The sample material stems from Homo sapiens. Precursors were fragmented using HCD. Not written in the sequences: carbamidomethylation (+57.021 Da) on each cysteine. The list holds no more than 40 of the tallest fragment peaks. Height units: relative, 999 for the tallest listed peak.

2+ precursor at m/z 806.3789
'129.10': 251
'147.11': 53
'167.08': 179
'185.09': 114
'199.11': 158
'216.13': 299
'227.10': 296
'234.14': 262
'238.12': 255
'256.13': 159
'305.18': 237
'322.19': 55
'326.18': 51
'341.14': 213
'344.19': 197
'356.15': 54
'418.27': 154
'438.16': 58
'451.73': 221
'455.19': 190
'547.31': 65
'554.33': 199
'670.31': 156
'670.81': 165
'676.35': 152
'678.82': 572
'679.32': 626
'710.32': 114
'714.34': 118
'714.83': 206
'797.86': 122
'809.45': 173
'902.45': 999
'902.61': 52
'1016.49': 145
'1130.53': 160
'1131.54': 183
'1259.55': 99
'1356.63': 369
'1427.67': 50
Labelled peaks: 147.11 -> y1 +K, 234.14 -> y2 +S, 305.18 -> y3 +A, 418.27 -> y4 +L, 547.31 -> y5 +E, 676.35 -> y6 +E, 902.45 -> y8 +PE, 451.73 -> y8^2+, 1016.49 -> y9 +N, 1130.53 -> y10 +N, 1356.63 -> y12 +PE, 678.82 -> y12^2+, 1427.67 -> y13 +A, 714.34 -> y13^2+, 185.09 -> b2 +PS, 256.13 -> b3 +A, 710.32 -> b7, 129.10 -> y1-18, 216.13 -> y2-18, 670.31 -> y12-17^2+, 167.08 -> b2-18, 238.12 -> b3-18, 797.86 -> precursor-17^2+, 199.11 -> internal PE-28, 227.10 -> internal PE, 341.14 -> internal PEN, 356.15 -> internal PEE, 455.19 -> internal PENN, 670.81 -> y12-17^2+ M+1, 679.32 -> y12^2+ M+1
Proposed peptide: PSAPENNPEEELASK
Confidence: 99%
Modified residues: none | Calculated monoisotopic mass: 1610.7424 Da | Matched intensity: 84% | Backbone bonds with an ion: 11 of 14 | From protein: Aurora kinase A (AURKA, O14965) | Neutral mass: 1610.743 Da